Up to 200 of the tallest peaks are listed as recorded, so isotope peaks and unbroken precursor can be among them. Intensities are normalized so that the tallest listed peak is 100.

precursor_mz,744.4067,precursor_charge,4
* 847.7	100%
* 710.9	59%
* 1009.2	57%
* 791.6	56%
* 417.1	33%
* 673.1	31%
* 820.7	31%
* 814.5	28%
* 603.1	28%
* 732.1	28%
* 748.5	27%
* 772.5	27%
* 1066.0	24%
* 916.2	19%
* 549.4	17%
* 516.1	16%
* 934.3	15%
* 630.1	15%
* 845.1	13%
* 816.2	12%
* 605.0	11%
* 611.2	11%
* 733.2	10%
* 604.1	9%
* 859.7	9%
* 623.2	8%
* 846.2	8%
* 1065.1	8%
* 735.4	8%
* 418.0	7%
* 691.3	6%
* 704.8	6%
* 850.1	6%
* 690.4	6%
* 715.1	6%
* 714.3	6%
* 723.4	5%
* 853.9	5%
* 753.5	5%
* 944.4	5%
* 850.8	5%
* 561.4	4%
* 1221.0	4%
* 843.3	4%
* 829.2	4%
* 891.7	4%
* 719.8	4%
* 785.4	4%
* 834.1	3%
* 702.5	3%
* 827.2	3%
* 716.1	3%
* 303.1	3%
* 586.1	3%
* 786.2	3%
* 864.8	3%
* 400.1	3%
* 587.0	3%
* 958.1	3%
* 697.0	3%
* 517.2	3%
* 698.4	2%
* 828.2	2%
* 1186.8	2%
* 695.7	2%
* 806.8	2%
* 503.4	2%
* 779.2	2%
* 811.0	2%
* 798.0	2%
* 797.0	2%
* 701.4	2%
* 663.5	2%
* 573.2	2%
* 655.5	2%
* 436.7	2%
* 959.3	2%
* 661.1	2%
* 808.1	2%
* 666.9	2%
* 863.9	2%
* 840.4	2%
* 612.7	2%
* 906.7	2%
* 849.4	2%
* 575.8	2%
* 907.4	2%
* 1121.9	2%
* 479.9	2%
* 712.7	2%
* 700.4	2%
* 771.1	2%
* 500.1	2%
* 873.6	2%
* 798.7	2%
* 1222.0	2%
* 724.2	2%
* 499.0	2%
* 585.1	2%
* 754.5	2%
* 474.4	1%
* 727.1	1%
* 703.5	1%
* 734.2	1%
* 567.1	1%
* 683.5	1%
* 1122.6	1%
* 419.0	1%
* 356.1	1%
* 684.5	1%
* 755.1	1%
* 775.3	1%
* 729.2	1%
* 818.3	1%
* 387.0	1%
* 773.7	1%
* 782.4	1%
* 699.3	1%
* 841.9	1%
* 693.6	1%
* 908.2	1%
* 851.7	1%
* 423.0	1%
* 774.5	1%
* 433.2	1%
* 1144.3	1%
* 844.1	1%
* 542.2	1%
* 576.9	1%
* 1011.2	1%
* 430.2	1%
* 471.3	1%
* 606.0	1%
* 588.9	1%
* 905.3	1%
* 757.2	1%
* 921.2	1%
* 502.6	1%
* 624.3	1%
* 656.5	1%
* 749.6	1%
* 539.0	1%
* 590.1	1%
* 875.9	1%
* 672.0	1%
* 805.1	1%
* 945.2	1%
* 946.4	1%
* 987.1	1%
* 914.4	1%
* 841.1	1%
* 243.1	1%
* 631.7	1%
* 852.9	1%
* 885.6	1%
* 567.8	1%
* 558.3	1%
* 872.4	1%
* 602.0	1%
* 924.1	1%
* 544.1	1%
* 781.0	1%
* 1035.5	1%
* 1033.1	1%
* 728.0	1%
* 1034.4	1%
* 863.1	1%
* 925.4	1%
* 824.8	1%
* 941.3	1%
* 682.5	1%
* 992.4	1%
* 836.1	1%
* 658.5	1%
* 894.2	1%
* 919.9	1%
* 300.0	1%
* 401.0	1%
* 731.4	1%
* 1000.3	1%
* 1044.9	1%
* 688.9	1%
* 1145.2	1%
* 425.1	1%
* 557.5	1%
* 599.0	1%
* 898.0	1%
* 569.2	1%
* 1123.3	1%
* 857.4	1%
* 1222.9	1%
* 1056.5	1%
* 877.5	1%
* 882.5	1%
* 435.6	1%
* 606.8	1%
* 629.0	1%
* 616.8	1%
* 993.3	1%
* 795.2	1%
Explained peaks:
303.1: y2
417.1: y3
516.1: y4
603.1: y5
732.1: y6
845.1: y7
673.1: y12++
798.0: y14++
549.4: b8++
772.5: b12++
816.2: b13++
859.7: b14++
916.2: b15++
944.4: b16++
1009.2: b17++
1066.0: b18++
586.1: y5-NH3
714.3: y6-H2O
827.2: y7-H2O
418.0: y3 M+1
517.2: y4 M+1
604.1: y5 M+1
733.2: y6 M+1
846.2: y7 M+1
Candidate sequences:
* [+229.1629]-EATLILARPDAYSSLGELLESVNQR, 0.99
Elemental formula: C127[13C]4H217N34[15N]O43; Precursor error: +0.1 ppm; Explained intensity: 36%; Backbone bonds with an ion: 14 of 24; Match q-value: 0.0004; From protein: A-kinase anchor protein SPHKAP (Sphkap, Q6NSW3); Species: Mus musculus; Order not shown by the fragments: E1-R8, P9-A11, Q24-R25

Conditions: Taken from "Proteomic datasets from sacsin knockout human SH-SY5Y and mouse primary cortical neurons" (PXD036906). The sample comes from Mus musculus. The study asks how loss of sacsin, the protein mutated in the inherited cerebellar ataxia ARSACS, causes cellular deficits. Sacsin knockout and wild type human SH-SY5Y cells and mouse primary cortical neurons were profiled by proteome, phosphoproteome, kinome and surfaceome analyses. The single run here is a TMT-multiplexed primary neuron proteome search result that combines both genotypes. The peptides come from proteins digested with trypsin. The method of fragmentation was CID. Fragment masses are of low resolution, good to about 0.5 m/z.